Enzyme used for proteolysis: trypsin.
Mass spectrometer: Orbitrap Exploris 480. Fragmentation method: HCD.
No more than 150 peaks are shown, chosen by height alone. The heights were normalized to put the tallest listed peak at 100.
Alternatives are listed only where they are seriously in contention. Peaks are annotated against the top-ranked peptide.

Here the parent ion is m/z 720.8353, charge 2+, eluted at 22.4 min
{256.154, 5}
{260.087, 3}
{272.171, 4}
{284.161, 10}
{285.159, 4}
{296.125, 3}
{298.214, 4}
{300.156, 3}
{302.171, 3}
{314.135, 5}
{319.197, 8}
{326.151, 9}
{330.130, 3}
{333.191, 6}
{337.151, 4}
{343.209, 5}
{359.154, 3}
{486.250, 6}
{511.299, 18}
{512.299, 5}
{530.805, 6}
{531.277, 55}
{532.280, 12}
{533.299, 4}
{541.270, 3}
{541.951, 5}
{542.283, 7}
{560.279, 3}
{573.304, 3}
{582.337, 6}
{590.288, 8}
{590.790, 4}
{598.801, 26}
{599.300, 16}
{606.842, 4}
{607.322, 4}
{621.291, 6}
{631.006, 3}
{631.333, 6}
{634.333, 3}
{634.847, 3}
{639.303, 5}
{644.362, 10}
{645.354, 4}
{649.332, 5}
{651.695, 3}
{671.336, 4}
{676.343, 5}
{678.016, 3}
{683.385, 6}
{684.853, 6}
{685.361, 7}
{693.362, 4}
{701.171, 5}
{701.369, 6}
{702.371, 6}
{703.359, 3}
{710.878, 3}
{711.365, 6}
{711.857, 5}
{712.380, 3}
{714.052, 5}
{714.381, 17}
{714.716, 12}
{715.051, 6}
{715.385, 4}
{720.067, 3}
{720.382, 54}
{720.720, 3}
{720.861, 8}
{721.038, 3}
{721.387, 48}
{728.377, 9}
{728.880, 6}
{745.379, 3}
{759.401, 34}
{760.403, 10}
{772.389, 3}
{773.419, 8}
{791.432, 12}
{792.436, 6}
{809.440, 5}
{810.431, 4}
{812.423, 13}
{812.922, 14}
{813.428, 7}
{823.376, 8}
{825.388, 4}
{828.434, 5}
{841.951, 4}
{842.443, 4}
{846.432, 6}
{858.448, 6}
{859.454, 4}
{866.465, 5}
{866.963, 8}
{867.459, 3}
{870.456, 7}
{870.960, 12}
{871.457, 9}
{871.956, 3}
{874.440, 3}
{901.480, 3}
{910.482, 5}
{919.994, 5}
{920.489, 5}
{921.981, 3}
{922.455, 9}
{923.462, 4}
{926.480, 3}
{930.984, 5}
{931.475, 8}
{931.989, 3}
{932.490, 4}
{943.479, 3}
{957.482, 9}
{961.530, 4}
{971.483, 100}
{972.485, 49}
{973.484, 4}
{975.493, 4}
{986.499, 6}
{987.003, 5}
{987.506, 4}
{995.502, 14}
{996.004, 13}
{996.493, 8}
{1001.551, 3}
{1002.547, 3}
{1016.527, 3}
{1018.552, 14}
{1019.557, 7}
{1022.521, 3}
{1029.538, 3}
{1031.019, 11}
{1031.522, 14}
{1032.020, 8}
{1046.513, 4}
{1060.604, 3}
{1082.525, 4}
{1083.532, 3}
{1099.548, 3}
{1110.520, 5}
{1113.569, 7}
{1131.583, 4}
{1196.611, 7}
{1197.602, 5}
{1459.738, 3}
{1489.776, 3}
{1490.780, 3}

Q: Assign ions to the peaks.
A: 314.14 a3; 333.19 y2; 486.25 y8²⁺; 533.30 y4; 541.27 y9-H2O²⁺; 590.29 y10-NH3²⁺; 590.79 y10-NH3²⁺ isotope; 598.80 y10²⁺; 599.30 y10²⁺ isotope; 639.30 int(PDPESI); 759.40 y6; 760.40 y6 isotope; 874.44 y7; 971.48 y8; 972.49 y8 isotope; 973.48 y8 2nd isotope; 1082.53 y9-NH3; 1083.53 y9-NH3 isotope; 1099.55 y9; 1196.61 y10

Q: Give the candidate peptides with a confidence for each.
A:
  DEPQPDPESIWK - 99%

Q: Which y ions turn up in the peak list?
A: y2, y4, y6, y7, y8, y9 and y10.